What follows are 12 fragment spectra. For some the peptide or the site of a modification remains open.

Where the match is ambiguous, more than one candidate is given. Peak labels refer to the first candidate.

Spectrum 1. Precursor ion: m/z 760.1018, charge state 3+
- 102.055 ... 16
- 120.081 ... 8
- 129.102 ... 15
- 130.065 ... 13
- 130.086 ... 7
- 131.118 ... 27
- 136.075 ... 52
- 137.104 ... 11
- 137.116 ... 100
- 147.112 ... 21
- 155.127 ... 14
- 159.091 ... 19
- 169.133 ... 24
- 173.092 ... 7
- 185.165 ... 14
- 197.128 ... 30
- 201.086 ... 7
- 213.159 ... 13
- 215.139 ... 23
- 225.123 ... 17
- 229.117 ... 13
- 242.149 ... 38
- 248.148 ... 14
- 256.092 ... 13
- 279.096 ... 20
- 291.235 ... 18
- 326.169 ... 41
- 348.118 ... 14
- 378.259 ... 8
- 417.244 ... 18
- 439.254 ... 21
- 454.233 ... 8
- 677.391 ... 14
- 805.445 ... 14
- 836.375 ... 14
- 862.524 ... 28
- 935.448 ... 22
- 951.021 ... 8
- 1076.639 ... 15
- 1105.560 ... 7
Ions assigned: 155.13: y_1, 291.24: y_2, 862.52: y_7, 1076.64: y_9, 951.02: y_17²⁺, 242.15: b_2, 378.26: b_3, 137.12: y_1-H2O, 225.12: b_2-NH3, 102.06: immonium E
Proposed sequence: LQK[Label:13C(6)15N(2)]PVEIAEDATLEETLVK[Label:13C(6)15N(2)]K[Label:13C(6)15N(2)] (probable)
Molecular formula: C82[13C]18H172N18[15N]6O34
Calculated mass: 2277.2894 Da
Source protein: PIN2/TERF1-interacting telomerase inhibitor 1 (PINX1, Q96BK5)
Species: Homo sapiens

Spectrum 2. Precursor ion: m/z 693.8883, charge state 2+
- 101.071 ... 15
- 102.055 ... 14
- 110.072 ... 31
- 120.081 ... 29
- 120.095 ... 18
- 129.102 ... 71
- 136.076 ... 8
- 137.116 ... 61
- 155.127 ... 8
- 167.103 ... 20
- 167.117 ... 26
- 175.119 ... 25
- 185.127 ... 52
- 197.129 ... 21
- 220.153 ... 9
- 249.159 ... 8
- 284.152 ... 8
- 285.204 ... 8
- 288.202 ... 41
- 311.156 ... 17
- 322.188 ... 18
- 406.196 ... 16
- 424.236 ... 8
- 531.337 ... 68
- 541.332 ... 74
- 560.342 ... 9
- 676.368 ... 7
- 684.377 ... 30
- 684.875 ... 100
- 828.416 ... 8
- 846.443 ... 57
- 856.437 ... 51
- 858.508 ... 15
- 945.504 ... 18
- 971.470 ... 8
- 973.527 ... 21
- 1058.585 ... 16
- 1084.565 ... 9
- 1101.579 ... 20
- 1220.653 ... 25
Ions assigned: 185.13: y_1, 541.33: y_5, 856.44: y_8, 971.47: y_9, 1084.57: y_10, 1220.65: y_11, 531.34: b_4, 846.44: b_7, 945.50: b_8, 1058.59: b_9, 167.12: y_1-H2O, 684.88: p-H2O²⁺, 102.06: immonium E
Proposed sequence: R[Label:13C(6)15N(4)]K[Label:13C(6)15N(2)]LDAEDVIGSR[Label:13C(6)15N(4)] (secure)
Molecular formula: C38[13C]18H99N9[15N]10O20
Calculated mass: 1385.7621 Da
Source protein: Proliferation marker protein Ki-67 (MKI67, P46013)
Species: Homo sapiens

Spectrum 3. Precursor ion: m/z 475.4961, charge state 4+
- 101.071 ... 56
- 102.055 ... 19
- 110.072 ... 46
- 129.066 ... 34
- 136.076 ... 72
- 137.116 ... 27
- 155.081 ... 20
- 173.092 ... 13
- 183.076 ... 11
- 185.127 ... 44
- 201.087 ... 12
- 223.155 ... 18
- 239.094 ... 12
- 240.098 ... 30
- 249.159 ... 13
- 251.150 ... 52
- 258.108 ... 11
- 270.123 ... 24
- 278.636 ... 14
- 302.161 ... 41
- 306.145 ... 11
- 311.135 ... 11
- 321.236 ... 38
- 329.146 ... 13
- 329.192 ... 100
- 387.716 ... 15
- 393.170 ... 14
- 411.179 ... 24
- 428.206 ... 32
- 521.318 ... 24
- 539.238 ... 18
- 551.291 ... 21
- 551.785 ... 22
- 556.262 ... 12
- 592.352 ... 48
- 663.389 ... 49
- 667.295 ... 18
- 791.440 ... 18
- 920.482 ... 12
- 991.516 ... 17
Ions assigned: 185.13: y_1, 321.24: y_2, 521.32: y_4, 592.35: y_5, 663.39: y_6, 791.44: y_7, 920.48: y_8, 991.52: y_9, 251.15: b_2, 411.18: b_3, 539.24: b_4, 270.12: b_4²⁺, 667.30: b_5, 387.72: y_7-NH3²⁺, 551.29: y_10-H2O²⁺, 551.79: y_10-NH3²⁺, 393.17: b_3-H2O, 223.16: a_2, 173.09: internal-AE-CO, 183.08: internal-AE-H2O, 201.09: internal-AE, 240.10: internal-EQ-H2O, 258.11: internal-EQ, 311.14: internal-QAE-H2O, 329.15: internal-QAE, 101.07: immonium Q, 102.06: immonium E, 110.07: immonium H
Proposed sequence: HLC[Carbamidomethyl]QQLQAEQAAAEK[Label:13C(6)15N(2)]R[Label:13C(6)15N(4)] (secure)
Molecular formula: C65[13C]12H129N21[15N]6O26S
Calculated mass: 1897.9547 Da
Source protein: Nuclear mitotic apparatus protein 1 (NUMA1, Q14980)
Species: Homo sapiens

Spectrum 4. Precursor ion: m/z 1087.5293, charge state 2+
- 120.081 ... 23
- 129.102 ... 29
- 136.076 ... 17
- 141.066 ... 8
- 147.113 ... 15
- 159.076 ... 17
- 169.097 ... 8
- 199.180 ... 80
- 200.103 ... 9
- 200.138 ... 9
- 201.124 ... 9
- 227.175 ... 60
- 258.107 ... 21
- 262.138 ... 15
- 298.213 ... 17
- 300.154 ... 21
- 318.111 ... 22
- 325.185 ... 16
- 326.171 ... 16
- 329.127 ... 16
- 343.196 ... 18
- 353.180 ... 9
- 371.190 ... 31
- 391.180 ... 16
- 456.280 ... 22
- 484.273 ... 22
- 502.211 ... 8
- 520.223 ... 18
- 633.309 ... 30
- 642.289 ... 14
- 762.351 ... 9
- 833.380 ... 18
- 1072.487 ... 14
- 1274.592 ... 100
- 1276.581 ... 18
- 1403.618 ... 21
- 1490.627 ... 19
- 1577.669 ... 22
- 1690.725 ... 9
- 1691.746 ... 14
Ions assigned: 147.11: y_1, 262.14: y_2, 391.18: y_3, 520.22: y_4, 633.31: y_5, 762.35: y_6, 833.38: y_7, 1274.59: y_11, 1403.62: y_12, 1577.67: y_14, 227.18: b_2, 298.21: b_3, 484.27: b_5, 129.10: y_1-H2O, 502.21: y_4-H2O, 199.18: a_2, 456.28: a_5, 169.10: internal-PA, 201.12: internal-LS, 258.11: internal-AN[Deamidated]A, 300.15: internal-IAN[Deamidated], 329.13: internal-PAC[Carbamidomethyl], 371.19: internal-IAN[Deamidated]A, 642.29: internal-PAC[Carbamidomethyl]LAE
Proposed sequence: IIAN[Deamidated]ALSSEPAC[Carbamidomethyl]LAEIEEDK (secure)
Molecular formula: C92H152N22O36S
Calculated mass: 2173.0460 Da
Source protein: DNA-dependent protein kinase catalytic subunit (PRKDC, P78527)
Species: Homo sapiens

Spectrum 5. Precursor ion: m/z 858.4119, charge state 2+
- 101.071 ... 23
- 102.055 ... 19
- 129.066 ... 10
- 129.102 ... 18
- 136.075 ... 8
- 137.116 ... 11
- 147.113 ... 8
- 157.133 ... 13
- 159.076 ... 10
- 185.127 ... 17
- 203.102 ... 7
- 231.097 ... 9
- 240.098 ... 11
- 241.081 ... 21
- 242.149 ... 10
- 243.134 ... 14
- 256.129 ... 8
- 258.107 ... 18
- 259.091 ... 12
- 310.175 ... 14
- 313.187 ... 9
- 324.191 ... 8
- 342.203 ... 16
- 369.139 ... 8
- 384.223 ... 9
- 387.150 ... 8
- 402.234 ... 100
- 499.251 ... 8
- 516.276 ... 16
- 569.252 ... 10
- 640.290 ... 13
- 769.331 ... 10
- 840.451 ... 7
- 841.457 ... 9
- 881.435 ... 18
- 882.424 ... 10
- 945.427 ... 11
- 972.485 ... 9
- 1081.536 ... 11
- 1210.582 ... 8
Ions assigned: 945.43: y_8, 185.13: b_2, 313.19: b_3, 881.44: y_8-CH4SO, 640.29: b_6-H2O, 157.13: a_2, 101.07: immonium Q, 102.06: immonium E
Proposed sequence: ALQEESLGM[Oxidation]EAQVER[Label:13C(6)15N(4)] (uncertain); alternatively EQESAMDKHNLERK as its M+1 isotope (outside chance)

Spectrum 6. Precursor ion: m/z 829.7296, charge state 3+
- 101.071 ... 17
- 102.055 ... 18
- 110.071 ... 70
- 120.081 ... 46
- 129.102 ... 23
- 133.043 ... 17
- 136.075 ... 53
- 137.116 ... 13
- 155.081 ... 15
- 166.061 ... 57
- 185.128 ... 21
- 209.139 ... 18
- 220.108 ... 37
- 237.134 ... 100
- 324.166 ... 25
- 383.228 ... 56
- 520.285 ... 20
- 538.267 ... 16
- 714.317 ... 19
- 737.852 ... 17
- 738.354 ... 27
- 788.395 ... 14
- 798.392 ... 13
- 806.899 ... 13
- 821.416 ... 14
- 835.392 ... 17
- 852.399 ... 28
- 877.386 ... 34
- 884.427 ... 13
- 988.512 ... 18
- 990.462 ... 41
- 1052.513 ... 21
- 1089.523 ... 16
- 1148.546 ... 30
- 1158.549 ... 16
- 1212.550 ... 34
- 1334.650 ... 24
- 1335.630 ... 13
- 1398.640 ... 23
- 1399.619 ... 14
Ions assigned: 185.13: y_1, 383.23: y_3, 520.29: y_4, 738.35: y_6, 852.40: y_7, 1052.51: y_9, 1212.55: y_10, 1398.64: y_12, 237.13: b_2, 324.17: b_3, 714.32: b_7, 877.39: b_8, 990.46: b_9, 1089.52: b_10, 988.51: y_9-CH4SO, 1148.55: y_10-CH4SO, 1334.65: y_12-CH4SO, 1158.55: b_11-H2O, 209.14: a_2, 102.06: immonium E, 110.07: immonium H, 120.08: immonium F, 133.04: immonium C(cam), 136.08: immonium Y
Proposed sequence: VHSFGGEYLVSVC[Carbamidomethyl]SINAM[Oxidation]HPTR[Label:13C(6)15N(4)] (secure)
Molecular formula: C101[13C]6H165N27[15N]4O33S2
Calculated mass: 2486.1710 Da
Source protein: WD repeat-containing protein 76 (WDR76, Q9H967)
Species: Homo sapiens

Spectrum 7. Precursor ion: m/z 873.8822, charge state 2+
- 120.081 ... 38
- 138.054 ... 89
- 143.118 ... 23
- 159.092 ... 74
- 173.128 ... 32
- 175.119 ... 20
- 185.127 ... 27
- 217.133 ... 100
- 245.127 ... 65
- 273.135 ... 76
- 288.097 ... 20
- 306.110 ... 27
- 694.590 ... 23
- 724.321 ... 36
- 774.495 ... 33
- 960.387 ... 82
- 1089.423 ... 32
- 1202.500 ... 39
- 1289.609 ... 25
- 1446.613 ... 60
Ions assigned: 185.13: y_1, 960.39: y_8, 1089.42: y_9, 1202.50: y_10, 1446.61: y_12, 273.14: a_2, 217.13: internal-PF-CO, 245.13: internal-PF, 120.08: immonium F, 159.09: immonium W
Proposed sequence: NWPFLEGC[Carbamidomethyl]AC[Carbamidomethyl]TPER[Label:13C(6)15N(4)] (probable)
Molecular formula: C69[13C]6H109N17[15N]4O23S2
Calculated mass: 1745.7529 Da
Source protein: Baculoviral IAP repeat-containing protein 5 (BIRC5, O15392)
Species: Homo sapiens

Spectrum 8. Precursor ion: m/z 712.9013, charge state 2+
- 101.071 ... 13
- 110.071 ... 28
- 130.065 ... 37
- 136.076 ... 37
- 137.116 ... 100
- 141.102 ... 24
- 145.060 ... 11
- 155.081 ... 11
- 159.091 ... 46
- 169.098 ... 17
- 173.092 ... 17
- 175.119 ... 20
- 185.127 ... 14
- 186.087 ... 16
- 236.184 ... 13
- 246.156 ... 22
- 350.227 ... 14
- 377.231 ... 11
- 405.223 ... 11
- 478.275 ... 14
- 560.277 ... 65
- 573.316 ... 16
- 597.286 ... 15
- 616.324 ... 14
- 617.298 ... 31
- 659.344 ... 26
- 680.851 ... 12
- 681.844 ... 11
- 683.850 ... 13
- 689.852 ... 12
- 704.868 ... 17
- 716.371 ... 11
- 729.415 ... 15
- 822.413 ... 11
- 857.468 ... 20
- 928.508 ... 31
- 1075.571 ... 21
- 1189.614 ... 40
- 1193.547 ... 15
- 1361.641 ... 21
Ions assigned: 185.13: y_1, 616.32: y_6, 729.42: y_7, 857.47: y_8, 928.51: y_9, 1075.57: y_10, 1189.61: y_11, 236.18: b_2, 350.23: b_3, 101.07: immonium Q
Proposed sequence: VK[Label:13C(6)15N(2)]NFAQLTVSGSR[Label:13C(6)15N(4)] (secure)
Molecular formula: C49[13C]12H103N13[15N]6O19
Calculated mass: 1423.7902 Da
Source protein: Replication factor C subunit 4 (RFC4, P35249)
Species: Homo sapiens

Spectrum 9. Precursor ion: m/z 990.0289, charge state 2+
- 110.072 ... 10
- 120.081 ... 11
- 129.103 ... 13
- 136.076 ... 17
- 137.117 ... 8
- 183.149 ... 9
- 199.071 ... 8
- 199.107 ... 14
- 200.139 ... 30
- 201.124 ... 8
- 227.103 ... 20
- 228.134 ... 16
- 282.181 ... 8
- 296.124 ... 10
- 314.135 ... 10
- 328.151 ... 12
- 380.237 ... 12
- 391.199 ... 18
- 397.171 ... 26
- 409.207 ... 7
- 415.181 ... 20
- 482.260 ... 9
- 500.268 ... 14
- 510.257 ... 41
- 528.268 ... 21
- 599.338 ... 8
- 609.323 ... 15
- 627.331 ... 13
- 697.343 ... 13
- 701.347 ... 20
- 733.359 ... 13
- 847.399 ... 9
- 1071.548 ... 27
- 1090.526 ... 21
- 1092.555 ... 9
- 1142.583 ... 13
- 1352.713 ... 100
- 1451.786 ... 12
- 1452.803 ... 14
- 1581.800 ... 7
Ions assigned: 1071.55: y_9, 1142.58: y_10, 1352.71: y_12, 1451.79: y_13, 199.11: b_2, 328.15: b_3, 415.18: b_4, 528.27: b_5, 627.33: b_6, 397.17: b_4-H2O, 510.26: b_5-H2O, 609.32: b_6-H2O, 500.27: a_5, 599.34: a_6, 201.12: internal-SI, 227.10: internal-PE, 282.18: internal-PIA, 296.12: internal-PES-H2O, 314.14: internal-PES
Proposed sequence: TPESIVPIAPE[Carbamidomethyl]LQPSTSR (outside chance)

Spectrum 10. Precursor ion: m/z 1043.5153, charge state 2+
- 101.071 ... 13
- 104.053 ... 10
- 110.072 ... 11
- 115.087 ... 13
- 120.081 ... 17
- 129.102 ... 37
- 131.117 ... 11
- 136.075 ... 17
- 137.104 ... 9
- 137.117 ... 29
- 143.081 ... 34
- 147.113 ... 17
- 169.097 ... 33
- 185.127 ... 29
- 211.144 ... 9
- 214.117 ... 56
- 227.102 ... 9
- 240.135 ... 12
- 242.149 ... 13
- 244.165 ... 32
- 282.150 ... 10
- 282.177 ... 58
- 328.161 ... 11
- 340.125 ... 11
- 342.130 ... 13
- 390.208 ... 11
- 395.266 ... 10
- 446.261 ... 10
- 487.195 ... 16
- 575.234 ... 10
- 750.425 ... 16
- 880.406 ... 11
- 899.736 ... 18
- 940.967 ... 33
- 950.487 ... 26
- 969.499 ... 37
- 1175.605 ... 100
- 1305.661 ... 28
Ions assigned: 185.13: y_1, 282.18: y_2, 395.27: y_3, 750.43: y_6, 950.49: y_8, 1175.61: y_11, 880.41: y_17²⁺, 143.08: b_2, 214.12: b_3, 115.09: a_2, 211.14: internal-LP, 227.10: internal-PE, 242.15: internal-ALG, 342.13: internal-PED, 110.07: immonium H, 120.08: immonium F
Proposed sequence: AAALGGPEDEPGAAEAHFLPR[Label:13C(6)15N(4)] (probable)
Molecular formula: C85[13C]6H138N22[15N]4O30
Calculated mass: 2085.0155 Da
Source protein: Male-specific lethal 1 homolog (MSL1, Q68DK7)
Species: Homo sapiens

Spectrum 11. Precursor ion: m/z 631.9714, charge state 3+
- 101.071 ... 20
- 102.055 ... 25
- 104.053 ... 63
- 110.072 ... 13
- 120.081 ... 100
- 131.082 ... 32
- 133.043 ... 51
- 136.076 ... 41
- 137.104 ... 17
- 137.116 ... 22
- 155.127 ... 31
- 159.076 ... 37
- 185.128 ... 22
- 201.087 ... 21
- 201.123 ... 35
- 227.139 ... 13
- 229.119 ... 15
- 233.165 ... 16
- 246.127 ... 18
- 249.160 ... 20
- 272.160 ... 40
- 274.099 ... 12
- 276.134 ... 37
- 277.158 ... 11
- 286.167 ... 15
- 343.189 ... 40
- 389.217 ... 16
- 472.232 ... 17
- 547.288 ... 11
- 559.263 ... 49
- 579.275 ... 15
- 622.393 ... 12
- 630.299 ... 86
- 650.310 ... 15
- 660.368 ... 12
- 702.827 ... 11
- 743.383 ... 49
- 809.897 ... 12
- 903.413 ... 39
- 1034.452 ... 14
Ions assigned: 155.13: y_1, 286.17: y_2, 343.19: y_3, 472.23: y_4, 559.26: y_5, 630.30: y_6, 743.38: y_7, 903.41: y_8, 1034.45: y_9, 159.08: b_2, 272.16: b_3, 547.29: b_5, 660.37: b_6, 137.12: y_1-H2O, 131.08: a_2, 185.13: internal-AL, 201.09: internal-AE, 276.13: internal-FQ, 389.22: internal-LFQ, 101.07: immonium Q, 102.06: immonium E, 104.05: immonium M, 120.08: immonium F, 133.04: immonium C(cam)
Proposed sequence: SALFQLAEMC[Carbamidomethyl]LASEGMK[Label:13C(6)15N(2)] (secure)
Molecular formula: C74[13C]6H132N18[15N]2O26S3
Calculated mass: 1892.8926 Da
Source protein: HMG box transcription factor BBX (BBX, Q8WY36)
Species: Homo sapiens

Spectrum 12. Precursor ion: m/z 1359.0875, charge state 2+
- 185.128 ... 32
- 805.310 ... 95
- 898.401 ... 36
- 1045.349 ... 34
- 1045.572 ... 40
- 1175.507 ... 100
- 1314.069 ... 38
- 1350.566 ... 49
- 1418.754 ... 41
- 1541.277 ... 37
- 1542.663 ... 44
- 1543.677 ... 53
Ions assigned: 185.13: y_1, 805.31: y_5, 1175.51: y_8, 898.40: y_13²⁺, 1542.66: b_12, 1350.57: p-NH3²⁺, 1543.68: b_12+i
Proposed sequence: FC[Carbamidomethyl]LEENER[Label:13C(6)15N(4)]PLEDQLENWC[Carbamidomethyl]C[Carbamidomethyl]R[Label:13C(6)15N(4)] (uncertain)

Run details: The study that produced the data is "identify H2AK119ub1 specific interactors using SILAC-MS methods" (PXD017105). Species: Homo sapiens. The sample: strain: HEK293T; material: nuclear extract pull-down; extract: mononucleosome pull-down, in-gel digest; bait: H2AK119ub1 mononucleosome and unmodified H2A mononucleosome mixed. Digestion protease: trypsin. Mass spectrometer Q Exactive, fragmentation HCD.